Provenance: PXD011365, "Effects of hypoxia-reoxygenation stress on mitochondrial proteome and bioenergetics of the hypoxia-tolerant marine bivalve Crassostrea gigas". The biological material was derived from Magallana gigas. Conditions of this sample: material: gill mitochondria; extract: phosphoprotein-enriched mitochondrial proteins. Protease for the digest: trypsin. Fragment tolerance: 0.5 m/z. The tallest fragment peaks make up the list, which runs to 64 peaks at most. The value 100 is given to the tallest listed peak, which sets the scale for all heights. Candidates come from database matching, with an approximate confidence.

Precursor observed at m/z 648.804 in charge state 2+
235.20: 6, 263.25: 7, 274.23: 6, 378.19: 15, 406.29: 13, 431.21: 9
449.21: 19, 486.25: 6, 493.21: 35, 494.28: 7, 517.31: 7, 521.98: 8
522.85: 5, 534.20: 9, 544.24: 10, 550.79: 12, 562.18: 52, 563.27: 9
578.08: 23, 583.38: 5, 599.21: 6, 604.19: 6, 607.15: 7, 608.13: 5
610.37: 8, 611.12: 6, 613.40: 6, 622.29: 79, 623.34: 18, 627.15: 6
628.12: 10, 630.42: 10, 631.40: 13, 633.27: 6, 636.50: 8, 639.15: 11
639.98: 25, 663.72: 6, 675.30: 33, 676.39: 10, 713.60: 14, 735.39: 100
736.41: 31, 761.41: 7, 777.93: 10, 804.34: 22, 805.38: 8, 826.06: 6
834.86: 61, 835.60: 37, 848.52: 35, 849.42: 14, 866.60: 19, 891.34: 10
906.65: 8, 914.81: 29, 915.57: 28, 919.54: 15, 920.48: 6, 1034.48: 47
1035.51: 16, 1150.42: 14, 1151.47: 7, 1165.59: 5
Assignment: MMDALIESC(+57.02)VK (0.99)
PTMs: carbamidomethylation on C9 | Calculated monoisotopic mass: 1295.5924 Da | Backbone bonds with an ion: 9 of 10 | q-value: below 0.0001 | Order not fixed by the main ion series: C9-V10
Peak labels: 235.20: a2 | 263.25: b2 | 378.19: b3 | 406.29: y3 | 431.21: b4-18 | 449.21: b4 | 493.21: y4 | 494.28: y4 isotope | 534.20: a5 | 544.24: b5-18 | 562.18: b5 | 563.27: b5 isotope | 583.38: y10^2+ | 604.19: y5-18 | 622.29: y5 | 623.34: y5 isotope | 639.98: parent-18^2+ | 675.30: b6 | 676.39: b6 isotope | 735.39: y6 | 736.41: y6 isotope | 804.34: b7 | 805.38: b7 isotope | 848.52: y7 | 849.42: y7 isotope | 891.34: b8 | 919.54: y8 | 920.48: y8 isotope | 1034.48: y9 | 1035.51: y9 isotope | 1150.42: b10 | 1151.47: b10 isotope | 1165.59: y10